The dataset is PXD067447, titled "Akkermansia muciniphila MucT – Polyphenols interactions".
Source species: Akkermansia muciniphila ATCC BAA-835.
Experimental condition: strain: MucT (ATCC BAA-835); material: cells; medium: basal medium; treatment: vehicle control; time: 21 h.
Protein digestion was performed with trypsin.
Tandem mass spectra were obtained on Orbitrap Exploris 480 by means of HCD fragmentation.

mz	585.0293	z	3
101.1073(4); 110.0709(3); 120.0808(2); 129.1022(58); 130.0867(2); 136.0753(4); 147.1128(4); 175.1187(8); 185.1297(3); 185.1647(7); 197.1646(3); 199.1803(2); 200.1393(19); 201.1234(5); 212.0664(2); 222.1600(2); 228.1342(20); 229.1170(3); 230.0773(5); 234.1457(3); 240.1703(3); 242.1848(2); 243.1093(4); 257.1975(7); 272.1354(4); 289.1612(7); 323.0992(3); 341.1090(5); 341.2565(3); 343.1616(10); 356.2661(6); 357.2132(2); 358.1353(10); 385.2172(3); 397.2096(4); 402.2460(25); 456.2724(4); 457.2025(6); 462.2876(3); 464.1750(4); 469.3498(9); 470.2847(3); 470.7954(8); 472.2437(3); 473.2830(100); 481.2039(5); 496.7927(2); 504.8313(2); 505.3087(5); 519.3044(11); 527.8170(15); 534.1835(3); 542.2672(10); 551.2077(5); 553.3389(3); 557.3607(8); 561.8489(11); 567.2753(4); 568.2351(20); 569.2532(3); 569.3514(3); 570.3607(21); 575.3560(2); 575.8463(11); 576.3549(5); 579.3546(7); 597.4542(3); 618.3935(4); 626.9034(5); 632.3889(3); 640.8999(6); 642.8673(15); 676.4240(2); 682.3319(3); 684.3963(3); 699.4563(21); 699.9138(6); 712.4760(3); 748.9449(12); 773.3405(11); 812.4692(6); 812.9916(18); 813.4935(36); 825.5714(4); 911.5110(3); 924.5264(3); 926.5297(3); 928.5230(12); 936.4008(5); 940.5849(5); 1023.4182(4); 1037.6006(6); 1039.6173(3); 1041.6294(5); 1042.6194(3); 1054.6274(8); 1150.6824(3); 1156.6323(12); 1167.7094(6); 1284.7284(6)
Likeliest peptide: KKVIKDLDNLLALNR
Confidence in the match: secure, 99%
Next best: none
PTMs: none
Molecular formula: C78H141N23O22
Calculated mass: 1752.0622 Da
Precursor mass error: +2.2 ppm
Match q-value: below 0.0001
Protein: Uncharacterized protein (Amuc_1910, B2UNK8)
Residues: 30-44
Taxon: Akkermansia muciniphila
Precursor neutral mass: 1752.066 Da
Residues whose order the peaks leave open: none
Matched peaks: a1 = 101.1073, b2²⁺ = 129.1022, y1 = 175.1187, int(LA) = 185.1297, int(NL-CO) = 200.1393, int(DL-CO) = 201.1234, int(NL) = 228.1342, int(DL) = 229.1170, int(DN) = 230.0773, b2-NH3 = 240.1703, int(IK) = 242.1848, b2 = 257.1975, y2-NH3 = 272.1354, y2 = 289.1612, int(KVI) = 341.2565, int(LDN) = 343.1616, b3 = 356.2661, int(IKD) = 357.2132, y3-NH3 = 385.2172, y3 = 402.2460, b4 = 469.3498, b8²⁺ = 470.7954, int(KDLD) = 472.2437, y4 = 473.2830, b9-NH3²⁺ = 519.3044, b9²⁺ = 527.8170, b10-H2O²⁺ = 575.3560, b10-NH3²⁺ = 575.8463, precursor-NH3³⁺ = 579.3546, b11-NH3²⁺ = 632.3889, b11²⁺ = 640.8999, y11²⁺ = 642.8673, b12²⁺ = 676.4240, y6 = 699.4563, b6 = 712.4760, y13²⁺ = 748.9449, y14²⁺ = 812.9916, y7 = 813.4935, y8 = 928.5230, b8 = 940.5849, b9-NH3 = 1037.6006, b9 = 1054.6274, b10-NH3 = 1150.6824, y10 = 1156.6323, b10 = 1167.7094, y11 = 1284.7284